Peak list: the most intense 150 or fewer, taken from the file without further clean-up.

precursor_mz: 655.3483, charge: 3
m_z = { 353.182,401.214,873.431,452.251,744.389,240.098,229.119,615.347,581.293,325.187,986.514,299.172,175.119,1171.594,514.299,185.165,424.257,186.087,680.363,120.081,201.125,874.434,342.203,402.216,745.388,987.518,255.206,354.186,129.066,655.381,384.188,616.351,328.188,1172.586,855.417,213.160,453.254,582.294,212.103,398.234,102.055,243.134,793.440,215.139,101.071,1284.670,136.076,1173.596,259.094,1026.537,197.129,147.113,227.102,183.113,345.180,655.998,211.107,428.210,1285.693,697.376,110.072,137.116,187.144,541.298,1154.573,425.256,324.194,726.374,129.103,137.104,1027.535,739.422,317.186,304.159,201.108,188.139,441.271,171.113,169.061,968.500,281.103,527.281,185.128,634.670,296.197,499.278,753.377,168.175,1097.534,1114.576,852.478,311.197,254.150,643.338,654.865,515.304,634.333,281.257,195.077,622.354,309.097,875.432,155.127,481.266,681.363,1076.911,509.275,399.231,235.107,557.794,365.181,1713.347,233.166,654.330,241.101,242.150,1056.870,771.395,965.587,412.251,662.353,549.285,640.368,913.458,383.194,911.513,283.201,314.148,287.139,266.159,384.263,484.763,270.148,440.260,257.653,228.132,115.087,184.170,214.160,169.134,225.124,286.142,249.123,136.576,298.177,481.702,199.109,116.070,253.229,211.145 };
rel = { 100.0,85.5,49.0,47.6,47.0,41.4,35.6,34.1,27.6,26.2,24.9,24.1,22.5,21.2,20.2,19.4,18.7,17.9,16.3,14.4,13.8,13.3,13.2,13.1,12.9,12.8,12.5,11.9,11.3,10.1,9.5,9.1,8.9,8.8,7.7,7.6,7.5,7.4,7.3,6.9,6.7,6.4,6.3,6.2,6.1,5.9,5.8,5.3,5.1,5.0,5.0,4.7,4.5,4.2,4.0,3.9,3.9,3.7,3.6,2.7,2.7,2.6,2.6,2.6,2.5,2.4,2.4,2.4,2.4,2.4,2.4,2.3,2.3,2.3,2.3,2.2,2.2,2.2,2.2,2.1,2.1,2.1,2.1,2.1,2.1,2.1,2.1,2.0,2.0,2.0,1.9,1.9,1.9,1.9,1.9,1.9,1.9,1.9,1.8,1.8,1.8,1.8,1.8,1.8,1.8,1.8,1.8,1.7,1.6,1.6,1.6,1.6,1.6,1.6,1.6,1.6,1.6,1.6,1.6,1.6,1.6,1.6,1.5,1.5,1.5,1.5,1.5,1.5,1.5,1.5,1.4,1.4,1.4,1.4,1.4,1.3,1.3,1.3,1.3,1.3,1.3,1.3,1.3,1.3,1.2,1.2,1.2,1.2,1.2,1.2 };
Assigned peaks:
- y1 +R, 175.119
- y2 +E, 304.159
- y3 +P, 401.214
- y3^2, 201.108
- y4 +L, 514.299
- y4^2, 257.653
- y5 +T, 615.347
- y6 +E, 744.389
- y7 +E, 873.431
- y8 +L, 986.514
- y9 +Q, 1114.576
- y9^2, 557.794
- y10 +G, 1171.594
- y11 +I, 1284.670
- b2 +[Gln->pyro-Glu]-QQ, 240.098
- b3 +L, 353.182
- b4 +V, 452.251
- b5 +E, 581.293
- b6 +V, 680.363
- b7 +I, 793.440
- y2-NH3, 287.139
- y3-NH3, 384.188
- y5-H2O^2, 299.172
- y6-H2O, 726.374
- y7-H2O, 855.417
- y7-H2O^2, 428.210
- y8-H2O, 968.500
- y10-NH3, 1154.573
- y11-NH3^2, 634.333
- b6-H2O, 662.353
- a2, 212.103
- a3, 325.187
- a4, 424.257
- int IG, 171.113
- int LV-CO, 185.165
- int GQ, 186.087
- int TL-CO, 187.144
- int TL-H2O, 197.129
- int PE-CO, 199.109
- int VE-CO, 201.125
- int VE-H2O, 211.107
- int LP, 211.145
- int LV, 213.160
- int TL, 215.139
- int LE-H2O, 225.124
- int PE, 227.102
- int VE, 229.119
- int QL, 242.150
- int LE, 243.134
- int EE, 259.094
- int LVE-H2O, 324.194
- int VEV, 328.188
- int LVE, 342.203
- int LVEV, 441.271
- imm(Q), 101.071
- imm(E), 102.055
- int LV M+1, 214.160
- b2 M+1, 241.101
- b3 M+1, 354.186
- y3 M+1, 402.216
- a4 M+1, 425.256
- b4 M+1, 453.254
- y4 M+1, 515.304
- b5 M+1, 582.294
- y5 M+1, 616.351
- b6 M+1, 681.363
- y6 M+1, 745.388
- y7 M+1, 874.434
- y7 M+2, 875.432
- y8 M+1, 987.518
Potential peptides:
1. [Gln->pyro-Glu]-QQLVEVIGQLEETLPER (prob. 99%)
PTMs: cyclisation to pyroglutamate on the N-terminus
Mass error: -1.6 ppm
Protein: Synemin (SYNM, O15061)
Position in protein: 947-963
Measured neutral mass: 1963.023 Da
Order taken from the database: Q1-Q2

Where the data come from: Sample organism: Homo sapiens. Experimental condition: material: prostate tissue, formalin-fixed paraffin-embedded; method: Super-SILAC spike-in standard, SAX fractionation, Q Exactive; extract: whole cell protein extract, FASP digest. Digestion enzyme: trypsin. The experiment used HCD for fragmentation.